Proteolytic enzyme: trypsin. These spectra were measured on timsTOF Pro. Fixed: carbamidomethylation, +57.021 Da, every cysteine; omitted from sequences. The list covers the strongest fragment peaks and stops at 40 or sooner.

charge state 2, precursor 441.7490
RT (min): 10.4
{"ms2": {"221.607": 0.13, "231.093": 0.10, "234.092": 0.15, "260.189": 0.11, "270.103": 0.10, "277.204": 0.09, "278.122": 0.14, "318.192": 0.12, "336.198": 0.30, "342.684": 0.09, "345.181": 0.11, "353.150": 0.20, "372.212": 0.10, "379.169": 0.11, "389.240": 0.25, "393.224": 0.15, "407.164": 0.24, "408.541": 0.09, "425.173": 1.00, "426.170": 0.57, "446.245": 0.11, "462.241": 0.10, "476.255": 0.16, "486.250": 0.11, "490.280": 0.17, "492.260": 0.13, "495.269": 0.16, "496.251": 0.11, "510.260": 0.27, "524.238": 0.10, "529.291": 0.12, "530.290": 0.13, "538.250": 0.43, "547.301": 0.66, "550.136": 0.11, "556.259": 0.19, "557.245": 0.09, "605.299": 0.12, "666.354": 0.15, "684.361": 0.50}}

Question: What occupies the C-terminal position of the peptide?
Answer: K, that is, lysine.

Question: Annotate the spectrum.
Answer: 260.189 -> y2, 318.192 -> b3-H2O, 336.198 -> b3, 342.684 -> y6²⁺, 372.212 -> y3-NH3, 389.240 -> y3, 393.224 -> b4, 425.173 -> int. HGTE, 476.255 -> b5-H2O, 490.280 -> y4, 529.291 -> y5-H2O, 547.301 -> y5, 605.299 -> b6-H2O, 666.354 -> y6-H2O, 684.361 -> y6

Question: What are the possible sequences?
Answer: VVHGTELK
Est. probability: 0.95
Close rivals: none

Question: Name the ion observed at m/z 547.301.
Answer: The signal at m/z 547.301 is annotated y5: the last 5 residues (GTELK), charge 1+.